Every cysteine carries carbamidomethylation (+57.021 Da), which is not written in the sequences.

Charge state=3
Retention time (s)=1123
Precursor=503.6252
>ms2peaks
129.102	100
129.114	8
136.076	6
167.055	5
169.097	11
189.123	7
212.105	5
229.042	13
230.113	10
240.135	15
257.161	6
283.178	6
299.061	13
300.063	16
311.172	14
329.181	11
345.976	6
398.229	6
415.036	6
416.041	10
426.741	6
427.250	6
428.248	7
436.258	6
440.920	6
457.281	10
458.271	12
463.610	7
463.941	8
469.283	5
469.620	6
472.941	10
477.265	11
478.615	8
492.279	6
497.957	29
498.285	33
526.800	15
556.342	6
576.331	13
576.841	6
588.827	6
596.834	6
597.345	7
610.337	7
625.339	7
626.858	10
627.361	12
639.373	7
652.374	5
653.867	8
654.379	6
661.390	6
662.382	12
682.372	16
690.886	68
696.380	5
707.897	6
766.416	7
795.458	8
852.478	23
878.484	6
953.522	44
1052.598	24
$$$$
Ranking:
1. KGATVVTGGKRHQLG (prob. 0.99)
Explained intensity: 51%; Source protein: Succinate-semialdehyde dehydrogenase, mitochondrial (ALDH5A1, P51649); Location: 402-416; Organism: Homo sapiens; Residues the ladder does not order: G9-K10, R11-Q13, L14-G15
Fragment assignments:
690.886  y14 2+
953.522  y9
497.957  p-NH3 3+
1052.598  y10
852.478  y8
682.372  y14-NH3 2+
526.800  y10 2+
240.135  b3-NH3
576.331  y11 2+
627.361  y12 2+ M+1
662.382  y13 2+
169.097  b2-NH3
329.181  internal GATV
477.265  y9 2+
457.281  b5
230.113  internal GAT
626.858  y12 2+
129.114  immonium R
795.458  y7
653.867  y13-NH3 2+
610.337  y5
639.373  b7-H2O
189.123  y2
426.741  y8 2+
556.342  b6
398.229  y7 2+
257.161  b3

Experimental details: Sample source (organism): Homo sapiens. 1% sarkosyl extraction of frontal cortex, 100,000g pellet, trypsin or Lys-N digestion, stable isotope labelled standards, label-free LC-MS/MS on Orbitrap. Conditions of this sample: material: frontal cortex; clinical group: Alzheimer's disease. The protein sample was treated with Lys-N for digestion. Instrument: Orbitrap Eclipse; fragmentation: HCD.